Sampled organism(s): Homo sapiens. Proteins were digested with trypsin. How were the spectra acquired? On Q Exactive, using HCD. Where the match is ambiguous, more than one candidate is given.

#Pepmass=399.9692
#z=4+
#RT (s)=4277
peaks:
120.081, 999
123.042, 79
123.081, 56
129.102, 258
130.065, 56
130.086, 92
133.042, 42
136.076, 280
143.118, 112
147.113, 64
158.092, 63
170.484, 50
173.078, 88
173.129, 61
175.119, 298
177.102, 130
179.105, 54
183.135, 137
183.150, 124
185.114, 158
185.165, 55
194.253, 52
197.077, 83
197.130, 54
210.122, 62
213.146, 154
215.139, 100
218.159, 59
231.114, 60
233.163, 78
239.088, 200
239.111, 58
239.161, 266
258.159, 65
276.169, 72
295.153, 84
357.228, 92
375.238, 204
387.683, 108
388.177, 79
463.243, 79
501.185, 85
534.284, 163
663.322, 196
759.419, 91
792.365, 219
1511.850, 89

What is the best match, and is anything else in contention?
KFVIGFIEEAC[Carbamidomethyl]KR (confident, 99%)

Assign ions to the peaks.
175.119 (y1+), 463.243 (y3+), 534.284 (y4+), 663.322 (y5+), 792.365 (y6+), 276.169 (b2+), 375.238 (b3+), 158.092 (y1-NH3+), 387.683 (y6-H2O++), 388.177 (y6-NH3++), 258.159 (b2-H2O+), 357.228 (b3-H2O+), 120.081 (immonium F), 133.042 (immonium C(cam))

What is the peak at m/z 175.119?
m/z 175.119 is identified as y1+, representing the last residue (R), charge 1+.